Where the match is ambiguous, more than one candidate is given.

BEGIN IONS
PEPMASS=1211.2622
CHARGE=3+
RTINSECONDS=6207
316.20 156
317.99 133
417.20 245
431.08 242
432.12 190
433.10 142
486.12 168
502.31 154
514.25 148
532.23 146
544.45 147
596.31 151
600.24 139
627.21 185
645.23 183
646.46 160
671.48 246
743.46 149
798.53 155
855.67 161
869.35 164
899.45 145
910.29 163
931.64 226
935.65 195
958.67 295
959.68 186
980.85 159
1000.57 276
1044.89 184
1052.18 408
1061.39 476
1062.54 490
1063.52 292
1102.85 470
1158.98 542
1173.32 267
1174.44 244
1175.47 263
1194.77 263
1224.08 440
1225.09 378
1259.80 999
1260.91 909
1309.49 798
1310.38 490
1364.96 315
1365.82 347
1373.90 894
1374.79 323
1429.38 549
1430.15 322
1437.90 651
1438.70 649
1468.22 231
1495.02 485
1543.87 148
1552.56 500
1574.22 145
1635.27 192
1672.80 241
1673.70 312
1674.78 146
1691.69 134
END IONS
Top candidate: LSDDVDLEQVANETHGHVGADLAALCSEAALQAIR
Probability correct: 99%
Also possible: nothing close
Modified residues: none | Formula: C152H247N45O56S | Theoretical neutral mass: 3630.7584 Da | Matched intensity: 37% | Bond coverage: 16 of 34 | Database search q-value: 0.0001 | Measured neutral mass: 3630.765 Da | Residues whose order the peaks leave open: L1-D3, V5-D6, E8-Q9, N12-E13, H15-V18, G19-A20, D21-L22, A23-L25, S27-A29, L31-R35
Annotated peaks:
600.24 y5
671.48 y6
958.67 y9
1061.39 y10
1052.18 y21^2+
1102.85 y22^2+
1224.08 y24^2+
1259.80 y25^2+
1309.49 y26^2+
1437.90 y28^2+
316.20 b3
431.08 b4
645.23 b6
980.85 b18^2+
1044.89 b20^2+
1158.98 b22^2+
627.21 b6-H2O
869.35 b8-H2O
502.31 a5
1672.80 y17 or b33^2+
959.68 y9 isotope

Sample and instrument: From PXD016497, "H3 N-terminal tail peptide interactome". Organism: Xenopus laevis. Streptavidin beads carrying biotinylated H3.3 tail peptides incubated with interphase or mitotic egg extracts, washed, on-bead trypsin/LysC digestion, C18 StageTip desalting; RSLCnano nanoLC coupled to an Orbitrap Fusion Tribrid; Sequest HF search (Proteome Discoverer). Recorded for this sample: material: egg extract; extract: biotinylated H3.3 N-terminal tail peptide pull-down, streptavidin beads. The enzyme used for digestion was trypsin. The fragmentation method was HCD. Low-resolution MS/MS; allow 0.5 m/z on fragment masses.